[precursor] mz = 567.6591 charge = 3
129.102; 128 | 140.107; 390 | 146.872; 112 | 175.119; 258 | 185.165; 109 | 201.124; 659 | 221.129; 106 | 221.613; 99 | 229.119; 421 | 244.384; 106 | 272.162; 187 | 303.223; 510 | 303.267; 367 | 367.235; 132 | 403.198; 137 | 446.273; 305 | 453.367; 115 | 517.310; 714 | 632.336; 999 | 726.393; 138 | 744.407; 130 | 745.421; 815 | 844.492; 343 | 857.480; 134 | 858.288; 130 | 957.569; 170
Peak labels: 175.119 is y1, 201.124 is a2, 229.119 is b2, 272.162 is internal-SK[Propionyl], 446.273 is y3, 517.310 is y4, 632.336 is y5, 726.393 is b6-H2O, 744.407 is b6, 745.421 is y6, 844.492 is y7, 857.480 is b7, 957.569 is y8
Ranking:
* DLLSK[Propionyl]MLVIDASK[Propionyl]R: 0.80
Measured neutral mass: 1699.955 Da

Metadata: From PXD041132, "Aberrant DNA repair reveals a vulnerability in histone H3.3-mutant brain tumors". In terms of species, the sample is from Homo sapiens. Sample details: run type: blank. Digestion enzyme: trypsin. Instrument = Q Exactive HF; fragmentation = HCD.